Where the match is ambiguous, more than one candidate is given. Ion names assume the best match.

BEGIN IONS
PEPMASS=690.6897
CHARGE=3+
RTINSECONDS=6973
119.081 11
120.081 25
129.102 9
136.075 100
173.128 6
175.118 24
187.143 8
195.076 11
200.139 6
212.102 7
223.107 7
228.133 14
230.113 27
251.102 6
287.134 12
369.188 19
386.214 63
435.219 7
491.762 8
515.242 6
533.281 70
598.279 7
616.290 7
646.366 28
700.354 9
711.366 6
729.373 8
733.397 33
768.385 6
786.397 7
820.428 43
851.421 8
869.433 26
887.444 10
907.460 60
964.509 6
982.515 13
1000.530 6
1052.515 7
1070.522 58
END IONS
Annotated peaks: immonium F = 120.081 | immonium Y = 136.075 | y1 = 175.118 | b2-H2O = 212.102 | internal YS-CO = 223.107 | b2 = 230.113 | internal YS = 251.102 | b3 = 287.134 | y3-NH3 = 369.188 | y3 = 386.214 | internal GTIY = 435.219 | b5 = 515.242 | y4 = 533.281 | b6-H2O = 598.279 | b6 = 616.290 | y5 = 646.366 | b7-H2O = 711.366 | b7 = 729.373 | y6 = 733.397 | b8-H2O = 768.385 | b8 = 786.397 | y7 = 820.428 | b9-H2O = 869.433 | b9 = 887.444 | y8 = 907.460 | b10-H2O = 982.515 | b10 = 1000.530 | y9-H2O = 1052.515 | y9 = 1070.522
Proposed sequence: TQGVETLGTIYSSSLFPNR [99%]
Elemental formula: C91H144N24O31
Calculated mass: 2069.0429 Da
Mass error: +2.1 ppm
Explained intensity: 88%
Bond coverage: 15 of 18
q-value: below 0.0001

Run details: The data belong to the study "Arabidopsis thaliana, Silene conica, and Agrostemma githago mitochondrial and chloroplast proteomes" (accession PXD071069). Proteolytic enzyme: trypsin. Run on Q Exactive HF, fragmented with HCD.